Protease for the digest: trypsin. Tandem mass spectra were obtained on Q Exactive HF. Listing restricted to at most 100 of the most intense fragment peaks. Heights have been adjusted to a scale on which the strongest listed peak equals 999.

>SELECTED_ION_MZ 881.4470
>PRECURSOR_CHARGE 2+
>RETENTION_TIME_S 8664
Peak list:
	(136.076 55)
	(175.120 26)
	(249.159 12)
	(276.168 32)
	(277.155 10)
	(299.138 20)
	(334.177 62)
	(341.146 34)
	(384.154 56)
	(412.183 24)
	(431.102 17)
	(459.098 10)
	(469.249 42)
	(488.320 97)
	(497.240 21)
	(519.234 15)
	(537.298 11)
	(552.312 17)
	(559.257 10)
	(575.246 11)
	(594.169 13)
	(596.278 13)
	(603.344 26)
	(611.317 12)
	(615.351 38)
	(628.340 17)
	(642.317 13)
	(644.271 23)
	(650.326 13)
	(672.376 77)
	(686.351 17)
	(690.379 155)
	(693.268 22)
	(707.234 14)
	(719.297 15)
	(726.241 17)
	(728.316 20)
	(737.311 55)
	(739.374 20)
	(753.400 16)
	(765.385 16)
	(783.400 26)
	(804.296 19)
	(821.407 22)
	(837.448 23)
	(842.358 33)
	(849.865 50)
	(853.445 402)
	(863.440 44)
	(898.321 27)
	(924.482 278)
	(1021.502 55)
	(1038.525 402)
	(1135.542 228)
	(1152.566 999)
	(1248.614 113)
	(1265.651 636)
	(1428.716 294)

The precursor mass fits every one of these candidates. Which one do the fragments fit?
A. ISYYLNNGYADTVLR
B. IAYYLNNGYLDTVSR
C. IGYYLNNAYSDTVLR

The answer is C, IGYYLNNAYSDTVLR.

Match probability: 99%
Peak annotations: 1152.566 is y10, 1265.651 is y11, 853.445 is y7, 1038.525 is y9, 1428.716 is y12, 924.482 is y8, 1135.542 is y10-NH3, 690.379 is y6, 1248.614 is y11-NH3, 488.320 is y4, 672.376 is y6-H2O, 334.177 is b3, 384.154 is int. GYY, 1021.502 is y9-NH3, 136.076 is imm Y, 469.249 is a4, 175.120 is y1, 603.344 is y5, 497.240 is b4, 249.159 is int. YL-CO, 277.155 is int. YL